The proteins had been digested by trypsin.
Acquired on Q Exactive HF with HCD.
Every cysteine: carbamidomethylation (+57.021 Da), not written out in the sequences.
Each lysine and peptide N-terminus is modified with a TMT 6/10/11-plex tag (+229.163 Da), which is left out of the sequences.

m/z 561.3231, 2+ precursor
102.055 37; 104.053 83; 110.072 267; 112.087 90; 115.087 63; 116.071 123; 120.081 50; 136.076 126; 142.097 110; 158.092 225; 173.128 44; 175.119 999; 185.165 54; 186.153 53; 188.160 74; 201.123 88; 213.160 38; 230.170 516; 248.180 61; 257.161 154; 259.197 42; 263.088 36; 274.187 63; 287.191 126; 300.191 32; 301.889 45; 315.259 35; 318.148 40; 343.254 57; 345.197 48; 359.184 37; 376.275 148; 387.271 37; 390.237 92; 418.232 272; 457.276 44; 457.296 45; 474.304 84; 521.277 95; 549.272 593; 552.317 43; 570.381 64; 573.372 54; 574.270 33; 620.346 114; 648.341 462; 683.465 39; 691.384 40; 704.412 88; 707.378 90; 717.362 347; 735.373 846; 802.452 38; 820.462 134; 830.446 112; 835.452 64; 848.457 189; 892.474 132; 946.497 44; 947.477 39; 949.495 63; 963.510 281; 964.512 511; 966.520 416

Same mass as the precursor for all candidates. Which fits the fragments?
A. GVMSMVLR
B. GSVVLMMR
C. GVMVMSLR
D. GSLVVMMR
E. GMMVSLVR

(E)

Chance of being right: 0.99
Peak assignments: 104.053: Imm-M, 112.087: Imm-R-NH3, 158.092: y1-NH3, 173.128: int SL-CO, 175.119: y1, 185.165: int LV-CO, 201.123: int SL, 213.160: int LV, 230.170: tag ion, 257.161: y2-NH3, 259.197: a1, 263.088: int MM, 274.187: y2, 287.191: b1, 300.191: int VSL, 318.148: int MVS, 387.271: y3, 390.237: a2, 418.232: b2, 457.276: y4-NH3, 474.304: y4, 521.277: a3, 549.272: b3, 552.317: precursor-H2O^2, 573.372: y5, 620.346: a4, 648.341: b4, 704.412: y6, 707.378: a5, 717.362: b5-H2O, 735.373: b5, 820.462: a6, 830.446: b6-H2O, 835.452: y7, 848.457: b6